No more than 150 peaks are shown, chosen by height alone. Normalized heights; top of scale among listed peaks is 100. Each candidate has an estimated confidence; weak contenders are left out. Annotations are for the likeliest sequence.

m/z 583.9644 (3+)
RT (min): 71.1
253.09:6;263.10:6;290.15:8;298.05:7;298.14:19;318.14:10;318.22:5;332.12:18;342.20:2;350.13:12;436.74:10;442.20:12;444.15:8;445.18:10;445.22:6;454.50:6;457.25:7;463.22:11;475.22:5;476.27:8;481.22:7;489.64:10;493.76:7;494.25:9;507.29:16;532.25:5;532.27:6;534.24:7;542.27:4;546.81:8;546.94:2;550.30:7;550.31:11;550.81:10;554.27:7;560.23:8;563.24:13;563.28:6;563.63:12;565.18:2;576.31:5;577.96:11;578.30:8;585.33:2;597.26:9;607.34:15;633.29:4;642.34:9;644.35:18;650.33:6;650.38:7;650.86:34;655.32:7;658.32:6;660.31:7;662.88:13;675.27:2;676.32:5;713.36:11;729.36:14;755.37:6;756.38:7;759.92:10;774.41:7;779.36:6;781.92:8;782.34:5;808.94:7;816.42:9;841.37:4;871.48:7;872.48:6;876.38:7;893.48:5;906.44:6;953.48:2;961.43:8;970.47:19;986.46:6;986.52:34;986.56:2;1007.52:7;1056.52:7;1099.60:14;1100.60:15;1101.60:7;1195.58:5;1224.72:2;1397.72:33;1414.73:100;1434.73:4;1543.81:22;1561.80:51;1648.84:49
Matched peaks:
- 1414.73: y12
- 1561.80: y13
- 1648.84: y14
- 986.52: y8
- 1397.72: y12-NH3
- 1543.81: y13-H2O
- 332.12: internal-SFD-H2O
- 644.35: y5
- 507.29: y4
- 1100.60: y9 isotope
- 1099.60: y9
- 350.13: internal-SFD
- 577.96: p-H2O+++
- 463.22: internal-FDSI
- 318.14: b3-H2O
- 816.42: y14-NH3++
- 493.76: y8++
- 550.30: y9++
- 871.48: y7
- 872.48: y7 isotope
- 263.10: internal-FD
- 755.37: y6-NH3
- 633.29: b6-H2O
Interpretation: TSFDSIIDVQHVNFK (near certain, 99%)
PTMs: none | Intensity explained: 46% | Bonds covered: 8 of 14 | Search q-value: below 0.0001 | From protein: ATP-binding cassette, subfamily B, MsbA (SAMN05444388_10396, A0A1M5KJ47) | Protein's organism: Flavobacterium johnsoniae | Precursor neutral mass: 1748.871 Da | Residues the ladder does not order: D4-I6, V9-Q10, V12-K15

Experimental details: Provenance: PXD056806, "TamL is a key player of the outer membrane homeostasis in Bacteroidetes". Biological source: Flavobacterium johnsoniae. Sample conditions: medium: CYE medium. For digestion, trypsin was used. For these measurements the instrument was timsTOF Pro.